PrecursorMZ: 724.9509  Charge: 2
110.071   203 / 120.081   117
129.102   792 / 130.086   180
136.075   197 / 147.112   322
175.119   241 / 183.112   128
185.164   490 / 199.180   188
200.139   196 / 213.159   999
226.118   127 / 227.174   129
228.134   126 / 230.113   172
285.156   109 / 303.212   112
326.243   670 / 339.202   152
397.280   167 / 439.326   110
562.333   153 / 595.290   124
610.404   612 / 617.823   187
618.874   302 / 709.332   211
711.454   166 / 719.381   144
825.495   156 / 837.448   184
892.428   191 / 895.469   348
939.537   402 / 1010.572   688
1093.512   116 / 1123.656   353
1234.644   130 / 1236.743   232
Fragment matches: 129.102 (y1-H2O+), 130.086 (y1-NH3+), 147.112 (y1+), 185.164 (a2+), 199.180 (internal II-CO), 213.159 (b2+), 227.174 (internal II), 303.212 (y2+), 326.243 (b3+), 397.280 (internal VIIA), 439.326 (b4+), 562.333 (y10++), 610.404 (y5+), 618.874 (y11++), 711.454 (y6+), 825.495 (y7+), 939.537 (y8+), 1010.572 (y9+), 1123.656 (y10+), 1236.743 (y11+)
Match: LVIIANNTPPLRK
Chance of being right: 99%
Other contenders: -
PTMs: none | Calculated mass: 1447.8875 Da | Precursor mass error: -0.2 ppm | Backbone bonds with an ion: 9 of 12 | Source protein: Large ribosomal subunit protein eL30 (100119002, A0A7M7G547) | Protein's organism: Nasonia vitripennis | Precursor neutral mass: 1447.887 Da | Residues the ladder does not order: L1-V2, P9-L11

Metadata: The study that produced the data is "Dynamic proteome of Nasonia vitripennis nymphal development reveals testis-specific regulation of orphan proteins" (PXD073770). The specimen is from Nasonia vitripennis. The digestion used trypsin. Tandem mass spectra were obtained on Q Exactive HF.